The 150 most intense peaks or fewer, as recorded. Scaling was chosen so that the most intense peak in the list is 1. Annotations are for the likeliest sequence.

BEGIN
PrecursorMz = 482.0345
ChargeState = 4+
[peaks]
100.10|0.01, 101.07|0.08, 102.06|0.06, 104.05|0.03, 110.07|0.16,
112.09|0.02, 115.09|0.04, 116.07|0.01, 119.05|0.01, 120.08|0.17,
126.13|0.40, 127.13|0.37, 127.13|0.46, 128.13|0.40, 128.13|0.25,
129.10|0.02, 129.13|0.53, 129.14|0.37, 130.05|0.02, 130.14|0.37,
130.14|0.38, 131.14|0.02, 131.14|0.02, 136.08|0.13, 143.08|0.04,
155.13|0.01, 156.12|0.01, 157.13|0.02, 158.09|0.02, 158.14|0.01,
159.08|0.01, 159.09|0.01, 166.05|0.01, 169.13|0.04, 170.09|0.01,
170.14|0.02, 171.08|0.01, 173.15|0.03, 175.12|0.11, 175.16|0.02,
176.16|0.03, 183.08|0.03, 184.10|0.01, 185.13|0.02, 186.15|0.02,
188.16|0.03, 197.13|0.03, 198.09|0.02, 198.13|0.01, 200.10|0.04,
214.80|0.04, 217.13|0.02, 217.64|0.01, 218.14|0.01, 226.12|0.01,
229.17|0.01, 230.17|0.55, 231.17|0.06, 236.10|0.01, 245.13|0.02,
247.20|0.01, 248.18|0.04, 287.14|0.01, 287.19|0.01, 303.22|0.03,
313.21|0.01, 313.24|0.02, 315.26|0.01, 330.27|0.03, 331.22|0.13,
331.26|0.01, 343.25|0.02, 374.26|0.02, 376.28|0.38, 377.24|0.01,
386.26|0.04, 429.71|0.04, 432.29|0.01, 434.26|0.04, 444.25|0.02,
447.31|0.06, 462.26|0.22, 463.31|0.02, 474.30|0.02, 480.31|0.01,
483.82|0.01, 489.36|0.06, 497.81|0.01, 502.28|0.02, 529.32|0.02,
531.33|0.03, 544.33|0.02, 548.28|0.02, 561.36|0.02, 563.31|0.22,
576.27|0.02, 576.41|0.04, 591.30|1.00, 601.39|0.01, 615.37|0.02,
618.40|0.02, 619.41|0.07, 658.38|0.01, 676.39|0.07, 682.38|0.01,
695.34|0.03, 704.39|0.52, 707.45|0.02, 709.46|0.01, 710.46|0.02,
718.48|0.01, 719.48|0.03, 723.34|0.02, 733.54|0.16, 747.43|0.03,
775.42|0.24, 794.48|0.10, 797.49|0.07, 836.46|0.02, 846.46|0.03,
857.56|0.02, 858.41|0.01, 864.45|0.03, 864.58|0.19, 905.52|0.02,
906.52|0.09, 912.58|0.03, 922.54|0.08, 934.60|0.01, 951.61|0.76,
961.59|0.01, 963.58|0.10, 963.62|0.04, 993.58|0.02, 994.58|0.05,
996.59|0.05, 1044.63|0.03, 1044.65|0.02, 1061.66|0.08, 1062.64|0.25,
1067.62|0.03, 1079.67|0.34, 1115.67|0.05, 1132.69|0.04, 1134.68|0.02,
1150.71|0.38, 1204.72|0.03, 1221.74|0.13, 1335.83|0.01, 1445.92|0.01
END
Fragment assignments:
  376.28 y1 +K(tmt)
  733.54 y2 +K(tmt)
  864.58 y3 +M
  951.61 y4 +S
  1079.67 y5 +Q
  1150.71 y6 +A
  1221.74 y7 +A
  331.22 b1 +(tmt)-T
  462.26 b2 +M
  591.30 b3 +E
  704.39 b4 +L
  775.42 b5 +A
  846.46 b6 +A
  1061.66 y5-H2O
  1062.64 y5-NH3
  531.33 y5-H2O²⁺
  1132.69 y6-H2O
  1204.72 y7-NH3
  444.25 b2-H2O
  303.22 a1
  434.26 a2
  563.31 a3
  676.39 a4
  747.43 a5
  115.09 internal AA-CO
  143.08 internal AA
  157.13 internal LA-CO
  185.13 internal LA
  200.10 internal AQ
  287.14 internal AQS
  101.07 immonium Q
  102.06 immonium E
  104.05 immonium M
  230.17 whole tag
  126.13 reporter ion
  127.13 reporter ion
  127.13 reporter ion
  128.13 reporter ion
  128.13 reporter ion
  129.13 reporter ion
  129.14 reporter ion
  130.14 reporter ion
  130.14 reporter ion
  131.14 reporter ion
  131.14 reporter ion
  231.17 whole tag 13C
Match: (tmt)-TMELAAQSMK(tmt)K(tmt)
Reliability: 0.99
Modifications: a TMT 6/10/11-plex tag on the N-terminus, a TMT 6/10/11-plex tag on K10 and a TMT 6/10/11-plex tag on K11 | Monoisotopic mass: 1924.1094 Da | Precursor mass error: -0.3 ppm | Bond coverage: 10 of 10 | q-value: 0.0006 | Protein: Charged multivesicular body protein 4a (CHMP4A, Q9BY43) | Residues: 105-115 | Organism: Homo sapiens | Precursor neutral mass: 1924.109 Da | Stretches of unproven order: none

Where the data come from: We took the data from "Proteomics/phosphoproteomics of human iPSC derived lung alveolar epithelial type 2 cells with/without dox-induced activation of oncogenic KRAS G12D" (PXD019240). The specimen is from Homo sapiens. Sample details: strain: iPSC line with NKX2-1 GFP and SFTPC tdTomato reporters; material: iPSC-derived alveolar epithelial type 2 cells; genotype: doxycycline-inducible KRAS G12D in AAVS1; extract: whole proteome; tmt mix: doxycycline vs vehicle. The peptides come from proteins digested with trypsin. Analysis was carried out on Q Exactive HF-X. Peaks come from MaxQuant's processed lists, in which most multiply charged fragments are given as 1+.